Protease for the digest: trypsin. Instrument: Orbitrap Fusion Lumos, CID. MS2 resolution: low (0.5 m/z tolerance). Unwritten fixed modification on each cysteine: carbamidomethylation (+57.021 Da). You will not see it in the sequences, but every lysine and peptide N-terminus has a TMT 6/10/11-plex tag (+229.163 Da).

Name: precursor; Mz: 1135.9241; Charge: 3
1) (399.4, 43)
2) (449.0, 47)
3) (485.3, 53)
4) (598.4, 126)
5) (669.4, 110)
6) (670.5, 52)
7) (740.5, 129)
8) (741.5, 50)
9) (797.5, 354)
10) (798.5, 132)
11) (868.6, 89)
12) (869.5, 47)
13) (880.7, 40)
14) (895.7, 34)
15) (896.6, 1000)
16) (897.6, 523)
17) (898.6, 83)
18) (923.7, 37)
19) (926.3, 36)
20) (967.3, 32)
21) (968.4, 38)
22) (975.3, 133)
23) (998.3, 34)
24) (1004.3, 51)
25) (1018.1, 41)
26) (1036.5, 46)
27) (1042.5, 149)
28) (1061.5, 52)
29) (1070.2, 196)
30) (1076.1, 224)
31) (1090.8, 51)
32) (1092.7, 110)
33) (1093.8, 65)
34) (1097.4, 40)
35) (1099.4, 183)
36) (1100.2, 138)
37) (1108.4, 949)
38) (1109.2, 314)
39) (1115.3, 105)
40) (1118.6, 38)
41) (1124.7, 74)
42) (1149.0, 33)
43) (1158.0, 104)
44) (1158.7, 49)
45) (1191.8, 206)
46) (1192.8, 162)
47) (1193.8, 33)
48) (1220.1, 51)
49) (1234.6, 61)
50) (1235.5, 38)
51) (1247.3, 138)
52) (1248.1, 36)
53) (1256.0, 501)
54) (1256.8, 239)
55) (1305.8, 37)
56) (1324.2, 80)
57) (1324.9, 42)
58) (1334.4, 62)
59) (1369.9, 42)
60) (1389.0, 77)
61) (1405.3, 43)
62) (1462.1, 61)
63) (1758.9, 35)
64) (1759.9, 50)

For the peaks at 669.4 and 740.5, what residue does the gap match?
Peak-to-peak difference 71.1; matches alanine (A), residue mass 71.0.

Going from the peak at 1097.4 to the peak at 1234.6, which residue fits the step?
The step is 137.2; histidine (H) has residue mass 137.1 and matches it.

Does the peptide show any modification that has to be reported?
None.

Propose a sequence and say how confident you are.
AIAIAAGVPVVPGTNSPINSLHEAHEFSNTY, probability 99%

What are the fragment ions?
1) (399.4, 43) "n/a"
2) (449.0, 47) "n/a"
3) (485.3, 53) "b_3"
4) (598.4, 126) "b_4"
5) (669.4, 110) "b_5"
6) (670.5, 52) "b_5 isotope"
7) (740.5, 129) "b_6"
8) (741.5, 50) "b_6 isotope"
9) (797.5, 354) "b_7"
10) (798.5, 132) "b_7 isotope"
11) (868.6, 89) "a_8"
12) (869.5, 47) "n/a"
13) (880.7, 40) "n/a"
14) (895.7, 34) "n/a"
15) (896.6, 1000) "b_8"
16) (897.6, 523) "b_8 isotope"
17) (898.6, 83) "n/a"
18) (923.7, 37) "y_16 2+"
19) (926.3, 36) "n/a"
20) (967.3, 32) "n/a"
21) (968.4, 38) "y_8"
22) (975.3, 133) "b_27 3+"
23) (998.3, 34) "n/a"
24) (1004.3, 51) "n/a"
25) (1018.1, 41) "n/a"
26) (1036.5, 46) "n/a"
27) (1042.5, 149) "n/a"
28) (1061.5, 52) "n/a"
29) (1070.2, 196) "n/a"
30) (1076.1, 224) "n/a"
31) (1090.8, 51) "n/a"
32) (1092.7, 110) "b_10"
33) (1093.8, 65) "b_10 isotope"
34) (1097.4, 40) "y_9"
35) (1099.4, 183) "y_20-NH3 2+ or y_20-H2O 2+"
36) (1100.2, 138) "n/a"
37) (1108.4, 949) "y_20 2+"
38) (1109.2, 314) "n/a"
39) (1115.3, 105) "n/a"
40) (1118.6, 38) "n/a"
41) (1124.7, 74) "n/a"
42) (1149.0, 33) "n/a"
43) (1158.0, 104) "y_21 2+"
44) (1158.7, 49) "n/a"
45) (1191.8, 206) "b_11"
46) (1192.8, 162) "b_11 isotope"
47) (1193.8, 33) "n/a"
48) (1220.1, 51) "n/a"
49) (1234.6, 61) "y_10"
50) (1235.5, 38) "y_10 isotope"
51) (1247.3, 138) "n/a"
52) (1248.1, 36) "n/a"
53) (1256.0, 501) "y_23 2+"
54) (1256.8, 239) "n/a"
55) (1305.8, 37) "n/a"
56) (1324.2, 80) "n/a"
57) (1324.9, 42) "y_25-H2O 2+"
58) (1334.4, 62) "n/a"
59) (1369.9, 42) "n/a"
60) (1389.0, 77) "n/a"
61) (1405.3, 43) "n/a"
62) (1462.1, 61) "n/a"
63) (1758.9, 35) "y_15"
64) (1759.9, 50) "n/a"

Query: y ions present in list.
y8, y9, y10, y15, y16, y20, y21 and y23.